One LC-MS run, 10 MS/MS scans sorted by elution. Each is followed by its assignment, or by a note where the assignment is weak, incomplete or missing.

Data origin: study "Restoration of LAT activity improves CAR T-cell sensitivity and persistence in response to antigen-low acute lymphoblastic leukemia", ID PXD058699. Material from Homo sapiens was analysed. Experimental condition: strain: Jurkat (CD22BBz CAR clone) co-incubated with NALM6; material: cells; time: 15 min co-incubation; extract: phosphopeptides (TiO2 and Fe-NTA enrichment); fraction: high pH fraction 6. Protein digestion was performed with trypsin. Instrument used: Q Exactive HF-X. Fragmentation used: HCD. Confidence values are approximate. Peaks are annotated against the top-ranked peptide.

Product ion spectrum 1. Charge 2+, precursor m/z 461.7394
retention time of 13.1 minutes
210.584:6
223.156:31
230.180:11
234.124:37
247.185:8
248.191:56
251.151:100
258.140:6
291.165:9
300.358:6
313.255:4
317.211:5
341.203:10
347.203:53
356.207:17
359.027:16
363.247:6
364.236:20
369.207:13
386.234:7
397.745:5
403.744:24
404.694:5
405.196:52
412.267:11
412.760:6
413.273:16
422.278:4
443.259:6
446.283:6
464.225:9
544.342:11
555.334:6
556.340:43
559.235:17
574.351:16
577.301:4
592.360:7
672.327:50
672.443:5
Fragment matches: 223.16 a2, 230.18 y2-H2O, 248.19 y2, 251.15 b2, 317.21 y3-H3PO4, 356.21 y7-H3PO4^2+, 364.24 b3, 405.20 y7^2+, 574.35 y6-H3PO4, 672.33 y6
Candidates, best first:
1. IHLGSS[Phospho]PK[Label:2H(4)] [0.95]
PTMs: phosphorylation on S6 and a SILAC label on K8
Molecular formula: C37H60[2H]4N11O14P
Backbone bonds with an ion: 4 of 7
Protein: Kinetochore-associated protein DSN1 homolog (DSN1, Q9H410)
Order not fixed by the main ion series: G4-S6, P7-K8

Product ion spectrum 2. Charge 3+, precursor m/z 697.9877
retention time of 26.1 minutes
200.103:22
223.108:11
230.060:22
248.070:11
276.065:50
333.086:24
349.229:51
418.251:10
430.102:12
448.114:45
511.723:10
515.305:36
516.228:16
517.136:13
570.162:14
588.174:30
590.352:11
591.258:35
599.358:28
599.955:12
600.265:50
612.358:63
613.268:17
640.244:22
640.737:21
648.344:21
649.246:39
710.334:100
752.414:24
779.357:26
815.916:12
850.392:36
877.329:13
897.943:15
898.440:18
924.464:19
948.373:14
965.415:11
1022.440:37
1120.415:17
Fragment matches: none made
Candidates, best first: unidentified

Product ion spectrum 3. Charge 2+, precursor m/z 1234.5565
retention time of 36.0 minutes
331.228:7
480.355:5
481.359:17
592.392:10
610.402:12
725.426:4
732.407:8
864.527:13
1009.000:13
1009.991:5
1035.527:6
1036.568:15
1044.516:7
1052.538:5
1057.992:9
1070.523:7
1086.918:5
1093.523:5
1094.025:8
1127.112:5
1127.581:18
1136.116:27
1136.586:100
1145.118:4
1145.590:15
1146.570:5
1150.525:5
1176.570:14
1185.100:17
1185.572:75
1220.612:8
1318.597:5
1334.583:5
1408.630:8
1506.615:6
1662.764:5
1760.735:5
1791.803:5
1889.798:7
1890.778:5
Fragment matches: 331.23 int PTK[Label:2H(4)], 481.36 y4, 592.39 y5-H2O, 610.40 y5, 725.43 y6, 732.41 b7, 864.53 b8, 1036.57 b10, 1052.54 y9-H3PO4, 1057.99 y18-H3PO4^2+, 1093.52 y19-H3PO4^2+, 1094.03 y19-H3PO4^2+ isotope, 1150.53 y9, 1185.57 precursor-H3PO4^2+, 1220.61 b12-H3PO4, 1318.60 b12, 1506.62 y13-H3PO4, 1760.74 b16-H3PO4, 1889.80 b17-H3PO4
Candidates, best first:
1. IAAPELHK[Label:2H(4)]GDS[Phospho]DS[Phospho]EEDEPTK[Label:2H(4)]K[Label:2H(4)] [0.90]
PTMs: a SILAC label on K8, phosphorylation on S11, phosphorylation on S13, a SILAC label on K20 and a SILAC label on K21
Molecular formula: C96H144[2H]12N26O45P2
Backbone bonds with an ion: 7 of 20
Protein: Proline-rich protein PRCC (PRCC, Q92733)
Order not fixed by the main ion series: I1-H7, G9-D10, S11-D12, S13-E15, P18-K21

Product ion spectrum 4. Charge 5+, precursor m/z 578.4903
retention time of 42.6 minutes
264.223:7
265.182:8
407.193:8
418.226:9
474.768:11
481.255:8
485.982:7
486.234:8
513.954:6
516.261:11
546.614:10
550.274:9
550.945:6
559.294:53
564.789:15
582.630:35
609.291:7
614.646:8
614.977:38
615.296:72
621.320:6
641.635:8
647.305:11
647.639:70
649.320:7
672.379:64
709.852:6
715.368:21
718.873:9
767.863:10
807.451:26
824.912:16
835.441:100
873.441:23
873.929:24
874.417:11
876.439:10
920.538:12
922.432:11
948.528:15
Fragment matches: 265.18 y3, 407.19 int PPPD, 418.23 b7^2+, 474.77 b8^2+, 481.26 y5, 559.29 b5, 615.30 y18^3+, 647.64 y19^3+, 672.38 b6, 715.37 y7, 718.87 y15-H3PO4^2+, 767.86 y15^2+, 807.45 a7, 824.91 y17-H3PO4^2+, 835.44 b7, 873.44 y18-H3PO4^2+, 920.54 a8, 922.43 y18^2+, 948.53 b8
Candidates, best first:
1. R[Label:13C(6)]PPSDLYLPPPDHGAPAR[Label:13C(6)]GS[Phospho]PHSEGGK[Label:2H(4)] [0.90]
PTMs: a heavy SILAC label on R1, a heavy SILAC label on R18, phosphorylation on S20 and a SILAC label on K27
Molecular formula: C110[13C]12H183[2H]4N38O41P
Backbone bonds with an ion: 9 of 26
Protein: Nuclear receptor corepressor 2 (NCOR2, Q9Y618)
Order not fixed by the main ion series: R1-D5, P10-D12, H13-S20, P21-H22, S23-E24, G25-K27

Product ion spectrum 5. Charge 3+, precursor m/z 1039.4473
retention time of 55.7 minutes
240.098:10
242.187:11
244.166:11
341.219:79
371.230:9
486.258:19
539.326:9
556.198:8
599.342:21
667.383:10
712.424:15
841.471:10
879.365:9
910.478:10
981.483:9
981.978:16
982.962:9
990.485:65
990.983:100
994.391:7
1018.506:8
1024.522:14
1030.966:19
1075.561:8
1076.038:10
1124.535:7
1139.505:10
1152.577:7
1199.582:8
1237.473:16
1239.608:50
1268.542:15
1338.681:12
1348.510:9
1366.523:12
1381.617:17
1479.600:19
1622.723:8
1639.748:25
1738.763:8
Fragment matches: 240.10 b2-H2O, 539.33 y5, 556.20 b5-H2O, 667.38 y6, 910.48 y8, 981.48 y17-NH3^2+, 981.98 y17-NH3^2+ isotope, 1018.51 y18^2+, 1024.52 y9, 1152.58 y10, 1239.61 y11, 1338.68 y12
Candidates, best first:
1. EQDNSES[Phospho]PNGR[Label:13C(6)]TS[Phospho]PLVSQNNEQGSTLR[Label:13C(6)] [0.60]
2. EQDNS[Phospho]ESPNGR[Label:13C(6)]TS[Phospho]PLVSQNNEQGSTLR[Label:13C(6)] [0.15]
3. EQDNSES[Phospho]PNGR[Label:13C(6)]T[Phospho]SPLVSQNNEQGSTLR[Label:13C(6)] [0.05]
Protein: Probable JmjC domain-containing histone demethylation protein 2C (JMJD1C, Q15652)

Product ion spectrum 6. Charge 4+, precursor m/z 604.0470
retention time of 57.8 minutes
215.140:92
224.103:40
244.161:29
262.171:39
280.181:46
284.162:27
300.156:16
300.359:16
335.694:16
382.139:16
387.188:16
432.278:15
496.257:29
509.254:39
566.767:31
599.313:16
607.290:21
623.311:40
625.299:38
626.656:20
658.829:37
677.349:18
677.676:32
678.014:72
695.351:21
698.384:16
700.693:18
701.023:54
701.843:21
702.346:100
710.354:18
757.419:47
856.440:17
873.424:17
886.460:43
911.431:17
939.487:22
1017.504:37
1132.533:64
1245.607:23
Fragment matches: 215.14 b2, 262.17 y2-H2O, 280.18 y2, 284.16 b3-H3PO4, 300.16 int ALD, 382.14 b3, 387.19 int SALD, 496.26 y4, 509.25 y8^2+, 566.77 y9^2+, 607.29 y5-H2O, 623.31 y10^2+, 625.30 y5, 626.66 y16^3+, 658.83 y11^2+, 678.01 y18^3+, 702.35 y12^2+, 757.42 y6, 873.42 y15^2+, 886.46 y7, 939.49 y16^2+, 1017.50 y8, 1132.53 y9, 1245.61 y10
Candidates, best first:
1. TLS[Phospho]PGK[Label:2H(4)]ENVSALDMEK[Label:2H(4)]ESEEK[Label:2H(4)] [0.99]
PTMs: phosphorylation on S3, a SILAC label on K6, a SILAC label on K16 and a SILAC label on K21
Molecular formula: C96H150[2H]12N25O42PS
Backbone bonds with an ion: 14 of 20
Protein: Pinin (PNN, Q9H307)
Order not fixed by the main ion series: T1-L2, P4-G5, E7-V9, S18-E19, E20-K21

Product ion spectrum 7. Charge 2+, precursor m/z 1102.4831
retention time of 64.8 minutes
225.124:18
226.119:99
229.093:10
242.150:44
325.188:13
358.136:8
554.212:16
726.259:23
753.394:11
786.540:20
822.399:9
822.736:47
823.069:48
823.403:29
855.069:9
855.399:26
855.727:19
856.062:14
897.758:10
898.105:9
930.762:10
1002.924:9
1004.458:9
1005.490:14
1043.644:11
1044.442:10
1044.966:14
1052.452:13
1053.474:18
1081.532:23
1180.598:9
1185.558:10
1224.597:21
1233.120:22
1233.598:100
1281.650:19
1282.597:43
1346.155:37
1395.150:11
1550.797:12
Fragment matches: 229.09 b2, 358.14 b3, 753.39 y7, 1081.53 y10, 1180.60 y11, 1281.65 y12, 1550.80 y15
Candidates, best first:
1. NNEES[Phospho]PTATVAEQGEDITSK[Label:2H(4)] [0.85]
PTMs: phosphorylation on S5 and a SILAC label on K20
Molecular formula: C85H135[2H]4N24O42P
Backbone bonds with an ion: 7 of 19
Protein: Peptidyl-prolyl cis-trans isomerase FKBP5 (FKBP5, Q13451)
Order not fixed by the main ion series: E4-S5, P6-A8, A11-Q13, G14-K20

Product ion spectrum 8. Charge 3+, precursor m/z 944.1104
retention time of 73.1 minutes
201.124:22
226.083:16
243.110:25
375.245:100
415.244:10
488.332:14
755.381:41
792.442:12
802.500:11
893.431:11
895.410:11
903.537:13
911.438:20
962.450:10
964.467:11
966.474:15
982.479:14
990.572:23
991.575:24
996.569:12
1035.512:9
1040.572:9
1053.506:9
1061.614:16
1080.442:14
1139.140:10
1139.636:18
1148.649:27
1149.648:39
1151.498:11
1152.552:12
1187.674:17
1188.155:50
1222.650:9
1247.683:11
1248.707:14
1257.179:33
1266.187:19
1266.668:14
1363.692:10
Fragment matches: 226.08 b2-NH3, 243.11 b2, 415.24 y3, 755.38 y6, 911.44 precursor-H3PO4^3+, 964.47 b9, 982.48 y9-H3PO4, 1035.51 b10, 1053.51 y10-H3PO4, 1080.44 y9, 1151.50 y10, 1363.69 b13
Candidates, best first:
1. NQTALDALHAQTVSQTAASS[Phospho]PQDAYR[Label:13C(6)] [0.85]
2. NQTALDALHAQTVSQTAAS[Phospho]SPQDAYR[Label:13C(6)] [0.05]
PTMs: phosphorylation on S20 and a heavy SILAC label on R26
Molecular formula: C108[13C]6H183N36O46P
Backbone bonds with an ion: 8 of 25
Protein: Histone-lysine N-methyltransferase, H3 lysine-79 specific (DOT1L, Q8TEK3)
Order not fixed by the main ion series: N1-Q2, T3-H9, Q11-V13, S14-T16, A18-S20, P21-D23, A24-R26

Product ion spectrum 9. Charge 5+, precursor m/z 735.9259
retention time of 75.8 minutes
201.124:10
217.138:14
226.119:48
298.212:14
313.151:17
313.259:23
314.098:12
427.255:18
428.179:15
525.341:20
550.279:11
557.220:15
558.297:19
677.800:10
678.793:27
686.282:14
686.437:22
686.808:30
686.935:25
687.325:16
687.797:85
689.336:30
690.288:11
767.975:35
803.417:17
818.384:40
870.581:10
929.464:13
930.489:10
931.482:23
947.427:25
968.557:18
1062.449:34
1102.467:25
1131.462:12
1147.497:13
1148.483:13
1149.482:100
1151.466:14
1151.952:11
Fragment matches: 217.14 a2, 313.26 y2, 525.34 y4, 550.28 b5, 767.98 y20^3+, 803.42 b8, 931.48 b9, 1102.47 y20-H3PO4^2+, 1151.47 y20^2+
Candidates, best first:
1. MLPHAPGVQMQAIPEDAVHEDS[Phospho]GDEDGEDPDK[Label:2H(4)]R[Label:13C(6)] [0.60]

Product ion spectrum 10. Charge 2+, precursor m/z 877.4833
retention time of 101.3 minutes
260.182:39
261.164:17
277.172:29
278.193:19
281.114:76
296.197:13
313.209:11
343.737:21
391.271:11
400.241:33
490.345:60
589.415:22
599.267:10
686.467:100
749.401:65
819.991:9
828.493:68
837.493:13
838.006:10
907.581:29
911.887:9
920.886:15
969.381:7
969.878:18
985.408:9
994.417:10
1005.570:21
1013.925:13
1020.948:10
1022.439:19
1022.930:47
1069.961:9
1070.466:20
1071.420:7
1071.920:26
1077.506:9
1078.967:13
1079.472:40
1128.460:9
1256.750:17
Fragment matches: 260.18 b2, 313.21 b3-H2O, 400.24 b4-H3PO4, 599.27 int PPC[Carbamidomethyl]ML, 749.40 y6, 828.49 precursor-H3PO4^2+, 907.58 b9-H3PO4, 1005.57 b9, 1256.75 y11
Candidates, best first:
1. R[Label:13C(6)]PAS[Phospho]PALLLPPC[Carbamidomethyl]MLK[Label:2H(4)] [0.30]